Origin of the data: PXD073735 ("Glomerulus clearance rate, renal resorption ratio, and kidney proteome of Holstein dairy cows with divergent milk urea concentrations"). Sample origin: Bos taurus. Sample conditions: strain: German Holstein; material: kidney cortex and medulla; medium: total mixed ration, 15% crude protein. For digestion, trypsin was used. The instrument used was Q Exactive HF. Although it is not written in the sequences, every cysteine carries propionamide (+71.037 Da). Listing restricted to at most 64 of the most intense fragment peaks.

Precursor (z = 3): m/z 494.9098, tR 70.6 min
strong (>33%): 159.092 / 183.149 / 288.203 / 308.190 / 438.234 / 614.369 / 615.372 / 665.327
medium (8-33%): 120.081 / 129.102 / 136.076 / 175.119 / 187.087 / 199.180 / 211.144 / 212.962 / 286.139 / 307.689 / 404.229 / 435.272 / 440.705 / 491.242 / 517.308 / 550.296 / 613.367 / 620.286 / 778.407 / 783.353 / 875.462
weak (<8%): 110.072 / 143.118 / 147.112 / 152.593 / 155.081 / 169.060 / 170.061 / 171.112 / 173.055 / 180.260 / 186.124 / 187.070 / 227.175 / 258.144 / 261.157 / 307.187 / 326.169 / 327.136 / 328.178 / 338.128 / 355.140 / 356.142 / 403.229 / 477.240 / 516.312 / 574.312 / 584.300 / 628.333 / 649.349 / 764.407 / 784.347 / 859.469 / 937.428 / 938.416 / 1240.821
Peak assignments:
y1 +K 147.112
y4 +SQE 491.242
y5 +E 620.286
y6 +Y 783.353
y7++ +P 440.705
y8 +G 937.428
b2 +DG 173.055
b3 +L 286.139
y1-H2O 129.102
a3 258.144
imm(F) 120.081
imm(Y) 136.076
Best hit: DGLLFGPYESQEK, strong, 90%
PTMs: none; Formula: C67H99N15O23; Theoretical neutral mass: 1481.7038 Da; Precursor mass error: +2.5 ppm; Share of listed intensity explained: 15%; Cleavages seen: 8 of 12; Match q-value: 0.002; Protein: Dimethylglycine dehydrogenase (DMGDH, F1MDJ6); Organism: Bos taurus; Observed mass: 1481.708 Da; Residues the ladder does not order: D1-G2, L4-F5, S10-E12